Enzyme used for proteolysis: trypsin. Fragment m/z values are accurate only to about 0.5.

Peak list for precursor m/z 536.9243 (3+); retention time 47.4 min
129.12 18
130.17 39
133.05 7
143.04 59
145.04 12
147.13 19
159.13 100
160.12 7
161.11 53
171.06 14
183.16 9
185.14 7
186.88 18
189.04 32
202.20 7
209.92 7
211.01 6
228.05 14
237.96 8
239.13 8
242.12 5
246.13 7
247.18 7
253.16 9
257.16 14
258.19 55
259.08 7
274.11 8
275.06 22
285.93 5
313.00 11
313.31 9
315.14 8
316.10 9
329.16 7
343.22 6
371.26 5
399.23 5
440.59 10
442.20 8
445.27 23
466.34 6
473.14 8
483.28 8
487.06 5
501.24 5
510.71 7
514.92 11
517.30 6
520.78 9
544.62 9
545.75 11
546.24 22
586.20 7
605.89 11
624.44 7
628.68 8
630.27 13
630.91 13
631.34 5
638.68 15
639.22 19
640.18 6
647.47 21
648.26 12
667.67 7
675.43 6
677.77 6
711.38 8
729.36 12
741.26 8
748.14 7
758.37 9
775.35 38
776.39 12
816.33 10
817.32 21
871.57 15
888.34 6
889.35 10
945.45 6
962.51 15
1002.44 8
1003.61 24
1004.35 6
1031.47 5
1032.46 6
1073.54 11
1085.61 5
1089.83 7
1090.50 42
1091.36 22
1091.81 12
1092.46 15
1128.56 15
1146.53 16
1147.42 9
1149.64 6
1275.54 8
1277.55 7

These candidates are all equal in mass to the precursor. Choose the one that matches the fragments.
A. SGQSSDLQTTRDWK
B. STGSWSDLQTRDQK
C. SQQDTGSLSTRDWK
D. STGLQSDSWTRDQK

Option B: STGSWSDLQTRDQK. In terms of matched b and y ions, the counts are 4 for A, 16 for B, 3 for C and 11 for D.

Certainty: 0.99
Identified fragments: 147.13: y1 | 159.13: Imm-W | 161.11: a2 | 171.06: b2-H2O | 189.04: b2 | 228.05: b3-H2O | 246.13: b3 | 257.16: y2-H2O | 258.19: y2-NH3 | 275.06: y2 | 501.24: b5-H2O | 545.75: y9 2+ | 546.24: y4 | 639.22: y10 2+ | 647.47: y5 | 667.67: b12 2+ | 758.37: y6-NH3 | 775.35: y6 | 776.39: y6 M+1 | 816.33: b8-H2O | 888.34: y7 | 962.51: b9 | 1003.61: y8 | 1090.50: y9 | 1091.36: y9 M+1